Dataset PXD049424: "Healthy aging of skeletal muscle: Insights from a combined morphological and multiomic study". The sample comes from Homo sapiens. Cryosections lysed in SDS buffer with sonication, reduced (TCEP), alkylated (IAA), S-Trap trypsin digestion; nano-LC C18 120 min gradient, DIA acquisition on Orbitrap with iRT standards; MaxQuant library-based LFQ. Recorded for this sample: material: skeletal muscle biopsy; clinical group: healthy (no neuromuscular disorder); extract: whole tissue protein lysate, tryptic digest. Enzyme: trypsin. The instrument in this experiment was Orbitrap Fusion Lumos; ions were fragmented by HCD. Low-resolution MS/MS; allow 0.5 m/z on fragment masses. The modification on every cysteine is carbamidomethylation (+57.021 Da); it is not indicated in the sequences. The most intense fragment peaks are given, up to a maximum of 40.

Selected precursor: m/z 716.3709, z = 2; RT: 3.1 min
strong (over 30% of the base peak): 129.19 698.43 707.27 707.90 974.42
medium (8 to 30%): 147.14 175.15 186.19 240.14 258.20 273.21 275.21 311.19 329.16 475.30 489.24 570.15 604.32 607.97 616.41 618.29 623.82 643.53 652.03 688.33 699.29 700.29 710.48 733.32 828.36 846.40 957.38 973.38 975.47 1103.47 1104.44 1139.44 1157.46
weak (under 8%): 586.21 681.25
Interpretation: EAQEKLEQ[Deamidated]AEKK
ID confidence: firm, 98%
Mods: deamidation on Q8; Theoretical neutral mass: 1430.7253 Da; Precursor error: +1.4 ppm; Intensity explained: 63%; Bond coverage: 10 of 11; Source protein: Tropomyosin beta chain (TPM2, P07951)
Assignments:
* 129.19 = y(1)-H2O+ or y(2)-H2O++
* 147.14 = y(1)+
* 258.20 = y(2)-NH3+
* 275.21 = y(2)+
* 311.19 = b(3)-H2O+
* 329.16 = b(3)+
* 475.30 = y(4)+
* 586.21 = b(5)+
* 604.32 = y(5)+
* 616.41 = y(10)++
* 652.03 = y(11)++
* 681.25 = b(6)-H2O+
* 707.27 = precursor-H2O++
* 733.32 = y(6)+
* 828.36 = b(7)+
* 846.40 = y(7)+
* 957.38 = b(8)+
* 974.42 = y(8)+
* 975.47 = y(8)+ 13C
* 1103.47 = y(9)+
* 1104.44 = y(9)+ 13C
* 1139.44 = b(10)-H2O+
* 1157.46 = b(10)+